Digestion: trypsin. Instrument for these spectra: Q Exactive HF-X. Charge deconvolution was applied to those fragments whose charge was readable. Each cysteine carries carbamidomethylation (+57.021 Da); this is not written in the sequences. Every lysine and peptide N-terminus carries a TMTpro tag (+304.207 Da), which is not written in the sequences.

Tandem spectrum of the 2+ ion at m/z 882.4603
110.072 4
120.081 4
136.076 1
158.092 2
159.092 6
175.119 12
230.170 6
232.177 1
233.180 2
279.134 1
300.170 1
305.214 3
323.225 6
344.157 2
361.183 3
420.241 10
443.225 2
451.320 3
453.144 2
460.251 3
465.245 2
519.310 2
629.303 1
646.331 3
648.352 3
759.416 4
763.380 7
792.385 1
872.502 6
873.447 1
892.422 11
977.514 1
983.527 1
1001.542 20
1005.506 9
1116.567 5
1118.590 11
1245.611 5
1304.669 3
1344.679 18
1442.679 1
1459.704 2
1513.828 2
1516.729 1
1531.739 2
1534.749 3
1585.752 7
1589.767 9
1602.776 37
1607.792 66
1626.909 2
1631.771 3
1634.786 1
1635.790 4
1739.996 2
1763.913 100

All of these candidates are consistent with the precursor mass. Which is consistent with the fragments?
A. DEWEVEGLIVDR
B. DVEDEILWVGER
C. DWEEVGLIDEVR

The answer is DVEDEILWVGER, option B.

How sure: high
Fragment matches: y1-NH3+ = 158.092, imm. W = 159.092, y1+ = 175.119, whole tag = 305.214, y3-NH3+ = 344.157, y3+ = 361.183, b1+ = 420.241, y4-NH3+ = 443.225, y4+ = 460.251, b2+ = 519.310, y5-NH3+ = 629.303, y5+ = 646.331, b3+ = 648.352, y6+ = 759.416, b4+ = 763.380, y7+ = 872.502, precursor-H2O++ = 873.447, b5+ = 892.422, a6+ = 977.514, y8-H2O+ = 983.527, y8+ = 1001.542, b6+ = 1005.506, y9+ = 1116.567, b7+ = 1118.590, y10+ = 1245.611, b8+ = 1304.669, y11+ = 1344.679, precursor+ = 1763.913